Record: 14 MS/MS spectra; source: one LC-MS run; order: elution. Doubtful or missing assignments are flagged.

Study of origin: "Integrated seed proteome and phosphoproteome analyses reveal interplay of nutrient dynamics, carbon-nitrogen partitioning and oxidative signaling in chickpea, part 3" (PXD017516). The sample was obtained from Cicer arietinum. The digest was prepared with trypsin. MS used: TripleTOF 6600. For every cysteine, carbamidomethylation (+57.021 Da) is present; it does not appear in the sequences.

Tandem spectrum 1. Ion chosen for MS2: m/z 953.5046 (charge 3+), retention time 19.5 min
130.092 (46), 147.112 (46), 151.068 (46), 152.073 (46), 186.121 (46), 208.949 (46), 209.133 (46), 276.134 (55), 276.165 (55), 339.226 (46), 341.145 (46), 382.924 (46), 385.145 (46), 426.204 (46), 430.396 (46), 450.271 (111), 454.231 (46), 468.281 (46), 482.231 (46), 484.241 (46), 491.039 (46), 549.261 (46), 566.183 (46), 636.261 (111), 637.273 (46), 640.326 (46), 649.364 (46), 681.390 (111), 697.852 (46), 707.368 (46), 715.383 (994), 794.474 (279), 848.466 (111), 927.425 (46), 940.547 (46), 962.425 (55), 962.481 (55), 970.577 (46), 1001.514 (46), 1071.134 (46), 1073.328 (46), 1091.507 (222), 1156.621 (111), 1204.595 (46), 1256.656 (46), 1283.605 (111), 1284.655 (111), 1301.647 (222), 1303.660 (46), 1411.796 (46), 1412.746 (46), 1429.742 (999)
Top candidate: unknown

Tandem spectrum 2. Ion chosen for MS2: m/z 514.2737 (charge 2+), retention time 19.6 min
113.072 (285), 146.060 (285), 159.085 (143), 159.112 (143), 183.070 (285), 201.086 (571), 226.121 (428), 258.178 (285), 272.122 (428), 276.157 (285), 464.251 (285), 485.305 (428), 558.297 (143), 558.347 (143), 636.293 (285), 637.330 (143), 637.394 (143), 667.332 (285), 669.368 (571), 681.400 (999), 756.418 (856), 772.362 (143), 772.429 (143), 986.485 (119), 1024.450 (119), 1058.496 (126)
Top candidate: (ac)-ASASPSPIQK, probability 30%
Peak identities: 756.418 y7; 201.086 b2; 272.122 b3; 485.305 y4

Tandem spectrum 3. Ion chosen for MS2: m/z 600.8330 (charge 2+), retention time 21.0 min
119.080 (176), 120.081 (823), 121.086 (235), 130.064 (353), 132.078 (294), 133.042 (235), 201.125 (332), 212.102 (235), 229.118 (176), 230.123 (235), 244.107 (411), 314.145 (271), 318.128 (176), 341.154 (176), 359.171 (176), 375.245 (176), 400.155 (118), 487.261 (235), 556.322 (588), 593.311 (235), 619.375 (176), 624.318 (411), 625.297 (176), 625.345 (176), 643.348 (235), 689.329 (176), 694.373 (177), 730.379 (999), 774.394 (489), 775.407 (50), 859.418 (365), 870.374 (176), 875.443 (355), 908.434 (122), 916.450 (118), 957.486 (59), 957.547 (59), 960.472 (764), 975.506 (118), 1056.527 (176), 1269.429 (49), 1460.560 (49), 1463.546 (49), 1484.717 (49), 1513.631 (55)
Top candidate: no peptide assigned

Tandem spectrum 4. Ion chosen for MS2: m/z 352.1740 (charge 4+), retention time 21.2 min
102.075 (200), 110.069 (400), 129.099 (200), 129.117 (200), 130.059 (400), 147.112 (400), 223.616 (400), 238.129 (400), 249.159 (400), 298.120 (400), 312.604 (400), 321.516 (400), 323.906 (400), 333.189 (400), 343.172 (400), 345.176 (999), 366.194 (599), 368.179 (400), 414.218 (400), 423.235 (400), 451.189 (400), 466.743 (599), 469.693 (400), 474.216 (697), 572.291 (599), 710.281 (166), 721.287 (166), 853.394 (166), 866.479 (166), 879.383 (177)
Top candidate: KTDESEHFVWK, probability 90%
Chemical formula: C64H92N16O20; Error: -0.3 ppm; Share of listed intensity explained: 33%
Peak identities: 345.176 b3; 474.216 b4; 466.743 y7++; 110.069 immonium H; 147.112 y1; 333.189 y2; 414.218 y6-H2O++

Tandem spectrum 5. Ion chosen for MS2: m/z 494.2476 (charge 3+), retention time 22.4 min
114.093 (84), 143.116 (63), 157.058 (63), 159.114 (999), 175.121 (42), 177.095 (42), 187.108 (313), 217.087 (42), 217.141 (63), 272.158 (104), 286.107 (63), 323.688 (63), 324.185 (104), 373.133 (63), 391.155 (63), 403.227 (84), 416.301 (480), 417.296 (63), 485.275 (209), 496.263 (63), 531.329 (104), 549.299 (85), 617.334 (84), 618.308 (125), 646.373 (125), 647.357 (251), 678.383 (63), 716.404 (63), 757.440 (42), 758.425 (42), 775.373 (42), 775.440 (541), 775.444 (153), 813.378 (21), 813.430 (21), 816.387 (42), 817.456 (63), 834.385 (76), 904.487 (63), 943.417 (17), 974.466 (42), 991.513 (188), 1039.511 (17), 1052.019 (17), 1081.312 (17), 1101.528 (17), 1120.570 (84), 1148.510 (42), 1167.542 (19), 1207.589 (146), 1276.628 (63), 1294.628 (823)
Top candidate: unknown

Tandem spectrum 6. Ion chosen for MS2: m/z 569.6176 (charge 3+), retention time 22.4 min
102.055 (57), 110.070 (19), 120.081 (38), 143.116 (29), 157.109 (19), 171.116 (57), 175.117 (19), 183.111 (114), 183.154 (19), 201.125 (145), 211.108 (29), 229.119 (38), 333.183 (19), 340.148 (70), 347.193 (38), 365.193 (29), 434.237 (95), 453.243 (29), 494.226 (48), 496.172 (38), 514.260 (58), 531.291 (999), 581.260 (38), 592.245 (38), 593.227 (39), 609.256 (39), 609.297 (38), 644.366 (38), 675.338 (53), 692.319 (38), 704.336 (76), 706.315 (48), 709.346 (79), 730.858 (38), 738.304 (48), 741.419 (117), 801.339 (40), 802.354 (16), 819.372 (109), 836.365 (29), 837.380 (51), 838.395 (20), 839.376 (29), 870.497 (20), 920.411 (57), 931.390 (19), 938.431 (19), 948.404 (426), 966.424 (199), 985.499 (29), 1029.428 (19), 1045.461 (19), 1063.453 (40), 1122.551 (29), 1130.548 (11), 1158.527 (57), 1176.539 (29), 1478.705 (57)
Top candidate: EVELNHDEPLPSATR, probability 99%
Chemical formula: C72H115N21O27; Error: +2.2 ppm; Share of listed intensity explained: 74%
Peak identities: 531.291 y5; 948.404 b8-H2O; 966.424 b8; 201.125 a2; 741.419 y7; 819.372 b7-H2O; 434.237 y4; 704.336 b6-H2O; 340.148 b3-H2O; 514.260 y5-NH3; 102.055 a1; 1158.527 b10-H2O; 1478.705 y13; 675.338 y12++; 837.380 b7; 1063.453 b9; 229.119 b2; 496.172 internal-NHDE; 644.366 y6; 730.858 y13-H2O++; 211.108 b2-H2O; 365.193 internal-LNH; 453.243 b4-H2O; 985.499 y9; 1122.551 y10; 1176.539 b10; 110.070 immonium H; 157.109 y1-H2O; 175.117 y1; 1045.461 b9-H2O

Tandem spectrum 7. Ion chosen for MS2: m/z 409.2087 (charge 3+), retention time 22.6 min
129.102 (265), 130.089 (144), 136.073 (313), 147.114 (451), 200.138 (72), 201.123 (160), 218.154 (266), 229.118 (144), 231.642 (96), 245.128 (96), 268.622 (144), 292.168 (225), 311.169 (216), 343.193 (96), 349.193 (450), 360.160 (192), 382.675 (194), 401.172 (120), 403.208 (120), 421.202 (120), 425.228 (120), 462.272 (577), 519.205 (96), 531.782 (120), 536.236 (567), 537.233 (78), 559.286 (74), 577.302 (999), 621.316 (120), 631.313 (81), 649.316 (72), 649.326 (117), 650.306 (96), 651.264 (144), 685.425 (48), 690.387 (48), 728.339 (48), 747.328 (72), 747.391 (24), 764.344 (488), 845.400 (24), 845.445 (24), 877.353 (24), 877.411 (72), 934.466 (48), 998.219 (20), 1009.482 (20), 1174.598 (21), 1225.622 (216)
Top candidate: YKEDIDLMAK, probability 99%
Chemical formula: C54H88N12O18S; Error: -1.4 ppm; Share of listed intensity explained: 80%
Peak identities: 577.302 y5; 462.272 y4; 536.236 b4; 764.344 b6; 147.114 y1; 349.193 y3; 136.073 immonium Y; 218.154 y2; 129.102 y1-H2O; 292.168 b2; 1225.622 prec; 382.675 b6++; 360.160 internal-DLM; 201.123 y2-NH3; 229.118 internal-DI; 268.622 b4++; 403.208 y7++; 421.202 b3; 531.782 y9++; 231.642 y4++; 519.205 b4-NH3; 631.313 b5-H2O; 559.286 y5-H2O; 200.138 y2-H2O; 649.316 b5; 747.328 b6-NH3; 690.387 y6; 934.466 y8

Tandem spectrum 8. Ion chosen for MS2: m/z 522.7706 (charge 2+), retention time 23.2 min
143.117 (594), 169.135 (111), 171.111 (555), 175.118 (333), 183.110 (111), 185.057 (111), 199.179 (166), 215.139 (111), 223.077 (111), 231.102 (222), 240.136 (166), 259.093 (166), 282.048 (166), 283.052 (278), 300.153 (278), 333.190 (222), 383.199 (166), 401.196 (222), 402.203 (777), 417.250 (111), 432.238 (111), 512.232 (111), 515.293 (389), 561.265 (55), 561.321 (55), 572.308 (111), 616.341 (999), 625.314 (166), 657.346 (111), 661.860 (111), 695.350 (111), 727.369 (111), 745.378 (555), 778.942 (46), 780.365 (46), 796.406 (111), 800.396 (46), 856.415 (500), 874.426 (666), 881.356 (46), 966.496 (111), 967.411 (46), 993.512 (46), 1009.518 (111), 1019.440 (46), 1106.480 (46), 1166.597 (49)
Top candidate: no confident match

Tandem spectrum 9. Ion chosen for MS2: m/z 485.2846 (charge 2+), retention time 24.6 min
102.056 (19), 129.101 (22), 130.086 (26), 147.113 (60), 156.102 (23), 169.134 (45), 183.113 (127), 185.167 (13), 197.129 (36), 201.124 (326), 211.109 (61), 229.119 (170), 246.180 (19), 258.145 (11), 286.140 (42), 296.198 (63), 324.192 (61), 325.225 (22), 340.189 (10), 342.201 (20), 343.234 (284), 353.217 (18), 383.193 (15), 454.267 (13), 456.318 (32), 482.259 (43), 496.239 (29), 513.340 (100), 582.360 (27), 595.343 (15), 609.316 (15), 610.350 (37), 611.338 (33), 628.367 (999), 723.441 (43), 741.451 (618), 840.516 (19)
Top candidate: no confident match

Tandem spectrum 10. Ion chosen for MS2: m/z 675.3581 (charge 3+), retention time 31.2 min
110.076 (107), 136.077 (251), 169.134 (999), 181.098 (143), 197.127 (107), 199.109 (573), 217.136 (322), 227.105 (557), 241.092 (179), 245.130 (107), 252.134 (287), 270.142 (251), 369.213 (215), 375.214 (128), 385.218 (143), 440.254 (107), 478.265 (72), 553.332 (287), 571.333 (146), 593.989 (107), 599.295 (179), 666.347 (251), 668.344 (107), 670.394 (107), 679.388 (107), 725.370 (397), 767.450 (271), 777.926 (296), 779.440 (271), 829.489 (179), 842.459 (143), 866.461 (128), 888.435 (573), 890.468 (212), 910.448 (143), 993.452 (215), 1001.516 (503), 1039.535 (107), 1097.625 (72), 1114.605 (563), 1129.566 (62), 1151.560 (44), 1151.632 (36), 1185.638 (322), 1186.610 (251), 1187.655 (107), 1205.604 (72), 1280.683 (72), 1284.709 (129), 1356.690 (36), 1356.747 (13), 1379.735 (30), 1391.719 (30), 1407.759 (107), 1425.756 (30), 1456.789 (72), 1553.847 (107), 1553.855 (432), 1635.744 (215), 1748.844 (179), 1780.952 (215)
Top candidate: LMPEPTAVALLYGHQQQK, probability 99%
Chemical formula: C91H146N24O26S; Error: -1.8 ppm; Share of listed intensity explained: 37%
Peak identities: 888.435 y7; 1114.605 y9; 1001.516 y8; 725.370 y6; 217.136 a2; 1185.638 y10; 553.332 internal-PTAVAL; 136.077 immonium Y; 369.213 internal-PTAV; 890.468 y16++; 385.218 y3-H2O; 1284.709 y11; 866.461 b16-H2O++; 245.130 b2; 440.254 internal-PTAVA; 593.989 y16+++; 668.344 y5; 1553.847 y14; 1456.789 y13; 1356.747 b13

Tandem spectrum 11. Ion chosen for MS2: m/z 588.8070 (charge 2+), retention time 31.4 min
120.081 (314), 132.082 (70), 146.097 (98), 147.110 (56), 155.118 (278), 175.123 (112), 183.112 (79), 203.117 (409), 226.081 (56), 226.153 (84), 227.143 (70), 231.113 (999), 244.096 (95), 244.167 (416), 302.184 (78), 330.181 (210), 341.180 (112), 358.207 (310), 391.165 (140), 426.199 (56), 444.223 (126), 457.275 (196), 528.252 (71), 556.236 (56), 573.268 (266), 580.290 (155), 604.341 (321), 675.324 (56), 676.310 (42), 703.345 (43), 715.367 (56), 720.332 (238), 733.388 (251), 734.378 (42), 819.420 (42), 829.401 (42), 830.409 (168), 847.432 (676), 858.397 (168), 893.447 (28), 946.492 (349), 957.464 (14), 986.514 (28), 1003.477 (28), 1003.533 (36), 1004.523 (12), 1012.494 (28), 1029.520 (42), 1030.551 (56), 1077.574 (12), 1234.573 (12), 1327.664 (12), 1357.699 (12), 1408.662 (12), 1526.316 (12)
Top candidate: no reliable match

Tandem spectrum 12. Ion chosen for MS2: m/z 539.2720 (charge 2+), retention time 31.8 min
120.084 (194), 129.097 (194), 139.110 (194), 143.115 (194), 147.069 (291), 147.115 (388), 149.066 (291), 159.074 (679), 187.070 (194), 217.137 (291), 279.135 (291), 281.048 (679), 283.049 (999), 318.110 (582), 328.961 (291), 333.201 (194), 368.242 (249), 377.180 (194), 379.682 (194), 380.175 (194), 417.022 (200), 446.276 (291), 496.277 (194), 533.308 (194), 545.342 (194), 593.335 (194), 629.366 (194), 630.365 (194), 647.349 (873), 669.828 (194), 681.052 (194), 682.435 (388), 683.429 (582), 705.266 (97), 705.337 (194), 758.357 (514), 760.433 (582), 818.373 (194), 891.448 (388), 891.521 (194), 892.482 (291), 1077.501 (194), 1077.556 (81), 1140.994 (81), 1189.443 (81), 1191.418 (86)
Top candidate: DAMINSLWK, probability 90%
Chemical formula: C48H76N12O14S; Error: -2.8 ppm; Share of listed intensity explained: 28%
Peak identities: 647.349 y5; 159.074 a2; 318.110 b3; 760.433 y6; 147.115 y1; 446.276 y3; 187.070 b2; 533.308 y4

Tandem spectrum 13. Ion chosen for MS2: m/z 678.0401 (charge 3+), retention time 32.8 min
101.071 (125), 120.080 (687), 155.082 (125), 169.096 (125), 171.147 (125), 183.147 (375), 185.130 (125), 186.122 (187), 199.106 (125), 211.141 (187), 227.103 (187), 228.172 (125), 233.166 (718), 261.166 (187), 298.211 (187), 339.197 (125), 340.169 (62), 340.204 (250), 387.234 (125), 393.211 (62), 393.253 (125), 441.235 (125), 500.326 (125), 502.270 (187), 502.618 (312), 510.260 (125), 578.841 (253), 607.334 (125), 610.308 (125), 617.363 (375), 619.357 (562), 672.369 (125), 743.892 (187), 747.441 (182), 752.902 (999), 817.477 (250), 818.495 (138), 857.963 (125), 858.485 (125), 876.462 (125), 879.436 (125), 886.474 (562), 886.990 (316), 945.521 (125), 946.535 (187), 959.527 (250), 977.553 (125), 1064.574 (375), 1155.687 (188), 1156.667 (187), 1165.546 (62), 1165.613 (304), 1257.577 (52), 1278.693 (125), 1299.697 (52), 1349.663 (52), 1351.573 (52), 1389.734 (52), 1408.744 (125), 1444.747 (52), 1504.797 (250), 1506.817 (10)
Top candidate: LFGPLPELTSTEKPALYR, probability 99%
Chemical formula: C95H150N22O27; Error: -2.8 ppm; Share of listed intensity explained: 51%
Peak identities: 752.902 y13++; 233.166 a2; 120.080 immonium F; 619.357 y5; 886.474 y16++; 1064.574 y9; 1165.613 y10; 959.527 y8-H2O; 1504.797 y13; 227.103 internal-PE; 743.892 y13-H2O++; 747.441 y6; 155.082 internal-GP; 169.096 internal-PA; 199.106 internal-PE-CO; 441.235 internal-PELT; 672.369 prec-NH3+++; 857.963 y15++; 858.485 y7-H2O; 977.553 y8; 1278.693 y11; 1389.734 y12-H2O

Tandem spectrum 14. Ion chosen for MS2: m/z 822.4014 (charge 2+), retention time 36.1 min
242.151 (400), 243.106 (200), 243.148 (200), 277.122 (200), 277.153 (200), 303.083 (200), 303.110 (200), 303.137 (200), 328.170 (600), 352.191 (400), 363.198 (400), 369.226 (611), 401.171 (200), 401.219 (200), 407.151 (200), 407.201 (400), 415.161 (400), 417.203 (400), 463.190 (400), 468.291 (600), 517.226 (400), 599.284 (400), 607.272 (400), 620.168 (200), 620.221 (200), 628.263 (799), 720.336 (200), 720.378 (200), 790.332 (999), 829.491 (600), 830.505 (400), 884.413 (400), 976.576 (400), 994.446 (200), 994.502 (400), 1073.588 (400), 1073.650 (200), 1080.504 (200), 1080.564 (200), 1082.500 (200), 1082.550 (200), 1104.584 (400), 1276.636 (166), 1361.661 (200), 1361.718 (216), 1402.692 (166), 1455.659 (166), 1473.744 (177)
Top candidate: not identified